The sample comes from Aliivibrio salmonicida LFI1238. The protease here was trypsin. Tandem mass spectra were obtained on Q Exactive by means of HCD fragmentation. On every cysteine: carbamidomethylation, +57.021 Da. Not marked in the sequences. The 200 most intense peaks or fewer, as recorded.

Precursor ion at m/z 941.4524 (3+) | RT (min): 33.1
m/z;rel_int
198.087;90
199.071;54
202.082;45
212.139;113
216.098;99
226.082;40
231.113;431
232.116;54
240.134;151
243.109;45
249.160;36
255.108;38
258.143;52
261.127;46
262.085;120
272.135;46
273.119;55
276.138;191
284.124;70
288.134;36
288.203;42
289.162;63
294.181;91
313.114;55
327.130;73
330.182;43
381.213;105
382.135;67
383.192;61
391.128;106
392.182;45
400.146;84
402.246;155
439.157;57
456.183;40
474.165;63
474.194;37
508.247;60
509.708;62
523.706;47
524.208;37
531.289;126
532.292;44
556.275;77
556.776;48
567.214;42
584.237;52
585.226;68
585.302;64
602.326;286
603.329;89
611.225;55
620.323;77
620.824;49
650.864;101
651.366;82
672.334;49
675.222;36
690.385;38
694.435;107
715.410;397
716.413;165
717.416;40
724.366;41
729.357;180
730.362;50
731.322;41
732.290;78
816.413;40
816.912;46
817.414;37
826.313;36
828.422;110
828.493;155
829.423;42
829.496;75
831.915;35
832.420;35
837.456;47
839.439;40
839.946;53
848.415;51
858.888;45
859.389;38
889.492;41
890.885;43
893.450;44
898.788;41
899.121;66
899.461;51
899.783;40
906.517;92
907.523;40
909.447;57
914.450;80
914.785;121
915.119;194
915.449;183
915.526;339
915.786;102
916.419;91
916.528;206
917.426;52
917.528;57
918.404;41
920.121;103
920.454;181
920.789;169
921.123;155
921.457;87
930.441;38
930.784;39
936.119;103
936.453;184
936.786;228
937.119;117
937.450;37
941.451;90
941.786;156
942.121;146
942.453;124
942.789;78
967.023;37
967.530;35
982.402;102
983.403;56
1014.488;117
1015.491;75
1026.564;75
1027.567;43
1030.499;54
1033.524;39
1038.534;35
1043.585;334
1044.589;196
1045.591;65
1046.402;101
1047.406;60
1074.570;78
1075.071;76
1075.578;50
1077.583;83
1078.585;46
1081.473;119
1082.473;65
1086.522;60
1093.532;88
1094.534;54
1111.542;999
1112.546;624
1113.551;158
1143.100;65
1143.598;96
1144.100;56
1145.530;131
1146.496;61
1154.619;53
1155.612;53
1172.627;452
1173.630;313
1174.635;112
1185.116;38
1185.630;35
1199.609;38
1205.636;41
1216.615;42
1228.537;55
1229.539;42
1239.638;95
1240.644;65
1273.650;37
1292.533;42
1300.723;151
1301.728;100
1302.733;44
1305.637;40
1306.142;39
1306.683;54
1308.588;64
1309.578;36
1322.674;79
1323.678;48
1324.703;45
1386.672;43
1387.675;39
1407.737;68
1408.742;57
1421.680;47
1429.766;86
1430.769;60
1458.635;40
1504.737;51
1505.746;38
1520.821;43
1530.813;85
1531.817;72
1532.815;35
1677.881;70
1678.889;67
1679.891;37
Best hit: M(ox)NEM(ox)HSQGVVFTEKEQSILAEINR
Assignment confidence: high
PTMs: oxidation on M1 and oxidation on M4; Mass error: -0.7 ppm; Matched intensity: 45%; Bond coverage: 19 of 23; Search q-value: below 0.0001; Taxon: Aliivibrio salmonicida
What each peak is:
1172.627  y10
715.410  y6
915.526  y8
1043.585  y9
1173.630  y10 isotope
602.326  y5
916.528  y8 isotope
1044.589  y9 isotope
920.454  prec-CH4SO+++ isotope
920.789  prec-CH4SO+++ 2nd isotope
716.413  y6 isotope
941.786  prec+++ isotope
402.246  y3
828.493  y7
921.123  prec-CH4SO+++ 3rd isotope
1300.723  y11
942.121  prec+++ 2nd isotope
531.289  y4
942.453  prec+++ 3rd isotope
262.085  b2
1081.473  b10-CH4SO
1174.635  y10 2nd isotope
391.128  b3
920.121  prec-CH4SO+++
982.402  b9-CH4SO
650.864  y11++
1046.402  b9
1301.728  y11 isotope
1143.598  y20++ isotope
941.451  prec+++
198.087  b2-CH4SO
603.329  y5 isotope
1429.766  y12
1530.813  y13
651.366  y11++ isotope
1074.570  y19++
1075.071  y19++ isotope
1026.564  y9-NH3
829.496  y7 isotope
327.130  b3-CH4SO
1531.817  y13 isotope
1677.881  y14
1678.889  y14 isotope
1045.591  y9 2nd isotope
1143.100  y20++
1082.473  b10-CH4SO isotope
585.302  y5-NH3
474.165  b4-CH4SO
289.162  y2
1047.406  b9 isotope
1430.769  y12 isotope
917.528  y8 2nd isotope
1144.100  y20++ 2nd isotope
983.403  b9-CH4SO isotope
273.119  int SQG
1228.537  b11-CH4SO
611.225  b5-CH4SO
1154.619  y10-H2O
839.946  y14++ isotope
1075.578  y19++ 2nd isotope
523.706  b9++
272.135  y2-NH3
532.292  y4 isotope
1302.733  y11 2nd isotope
1027.567  y9-NH3 isotope
1216.615  y21++
1229.539  b11-CH4SO isotope
1292.533  b11
717.416  y6 2nd isotope
1458.635  b13-CH4SO
839.439  y14++
255.108  int SQG-H2O
1679.891  y14 2nd isotope
524.208  b9++ isotope
967.023  y17++
675.222  b5
826.313  b7-CH4SO
967.530  y17++ isotope
1532.815  y13 2nd isotope